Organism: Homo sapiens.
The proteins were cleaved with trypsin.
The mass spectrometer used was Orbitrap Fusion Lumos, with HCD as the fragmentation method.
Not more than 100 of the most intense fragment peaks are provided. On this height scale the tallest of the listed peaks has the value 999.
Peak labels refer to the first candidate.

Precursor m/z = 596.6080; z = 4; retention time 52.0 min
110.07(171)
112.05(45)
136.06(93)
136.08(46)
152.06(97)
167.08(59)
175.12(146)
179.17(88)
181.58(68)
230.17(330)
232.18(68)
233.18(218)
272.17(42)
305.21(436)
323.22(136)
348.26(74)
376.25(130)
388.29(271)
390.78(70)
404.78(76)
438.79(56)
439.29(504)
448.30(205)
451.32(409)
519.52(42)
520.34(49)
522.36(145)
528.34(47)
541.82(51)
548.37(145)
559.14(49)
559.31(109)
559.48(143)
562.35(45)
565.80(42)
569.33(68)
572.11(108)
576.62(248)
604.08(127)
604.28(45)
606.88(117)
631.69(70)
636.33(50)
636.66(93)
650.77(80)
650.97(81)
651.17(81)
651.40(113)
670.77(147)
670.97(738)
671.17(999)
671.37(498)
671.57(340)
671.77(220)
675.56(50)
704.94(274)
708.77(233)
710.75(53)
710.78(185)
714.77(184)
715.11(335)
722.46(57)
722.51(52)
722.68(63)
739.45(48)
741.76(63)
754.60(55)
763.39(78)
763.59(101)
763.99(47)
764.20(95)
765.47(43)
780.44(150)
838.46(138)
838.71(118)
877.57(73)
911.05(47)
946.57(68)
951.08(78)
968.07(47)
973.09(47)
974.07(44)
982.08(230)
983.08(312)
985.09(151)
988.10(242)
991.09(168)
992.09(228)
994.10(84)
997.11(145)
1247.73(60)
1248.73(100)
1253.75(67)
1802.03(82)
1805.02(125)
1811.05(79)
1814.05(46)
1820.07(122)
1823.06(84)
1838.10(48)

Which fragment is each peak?
b_3-98^2+ at 439.29, whole tag at 305.21, y_1 at 451.32, y_7^2+ at 704.94, y_4 at 780.44, y_2 at 522.36, b_1 at 376.25, y_5^2+ at 606.88, y_3 at 651.40, prec-98^4+ at 572.11, b_2^2+ at 404.78, a_1 at 348.26, b_3-98 at 877.57, y_8-98^2+ at 739.45

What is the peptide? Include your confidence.
[TMTpro]-AK[TMTpro]S[Phospho]PVK[TMTpro]EEAK[TMTpro], probability 99%

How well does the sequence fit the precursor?
Calculation gives m/z 596.6080, hence an error of 0.0 ppm.

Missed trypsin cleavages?
It contains 2, located after K2 and K6.

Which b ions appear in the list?
b1 and b2.